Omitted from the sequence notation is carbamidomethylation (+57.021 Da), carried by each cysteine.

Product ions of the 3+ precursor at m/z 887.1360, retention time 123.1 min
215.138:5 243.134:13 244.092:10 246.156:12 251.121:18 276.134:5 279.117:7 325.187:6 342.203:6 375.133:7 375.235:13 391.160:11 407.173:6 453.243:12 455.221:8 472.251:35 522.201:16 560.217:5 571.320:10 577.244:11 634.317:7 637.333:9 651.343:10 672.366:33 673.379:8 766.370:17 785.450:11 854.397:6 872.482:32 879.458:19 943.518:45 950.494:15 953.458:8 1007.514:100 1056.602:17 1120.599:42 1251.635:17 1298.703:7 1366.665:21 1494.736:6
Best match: IEVEYYGVPTPLNQLASITVPEAR (confident)
Molecular formula: C121H191N29O38; Theoretical neutral mass: 2658.3905 Da; Precursor error: -1.6 ppm; Share of listed intensity explained: 43%; Bond coverage: 13 of 23; Measured neutral mass: 2658.386 Da; Order not shown by the fragments: I1-E2, E4-G7, P9-L12, N13-Q14, P21-E22, A23-R24
Labelled peaks: 215.138 -> a2; 243.134 -> b2; 246.156 -> y2; 325.187 -> int(PLN); 342.203 -> b3; 453.243 -> int(PLNQ); 455.221 -> y4-NH3; 472.251 -> y4; 571.320 -> y5; 651.343 -> int(PTPLNQ); 672.366 -> y6; 785.450 -> y7; 854.397 -> b7; 872.482 -> y8; 943.518 -> y9; 953.458 -> b8; 1056.602 -> y10; 1298.703 -> y12
Probably mixed in: MFQDMIGAIEFDVTR (2+, m/z 886.92): 279.117 -> b2; 375.235 -> y3; 407.173 -> b3; 522.201 -> b4; 637.333 -> y5; 766.370 -> y6; 879.458 -> y7; 950.494 -> y8; 1007.514 -> y9; 1120.599 -> y10; 1251.635 -> y11; 1366.665 -> y12

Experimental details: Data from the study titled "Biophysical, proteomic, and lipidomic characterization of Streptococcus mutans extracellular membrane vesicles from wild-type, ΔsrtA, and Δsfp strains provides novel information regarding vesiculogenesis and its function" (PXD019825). Biological source: Streptococcus mutans serotype C. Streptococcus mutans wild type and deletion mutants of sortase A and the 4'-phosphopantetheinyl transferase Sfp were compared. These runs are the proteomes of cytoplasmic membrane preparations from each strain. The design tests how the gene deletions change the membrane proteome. The sample: material: cytoplasmic membrane; medium: Terleckyj defined medium; genotype: sfp deletion. Peptides were produced with trypsin as the protease. Source instrument: Q Exactive HF.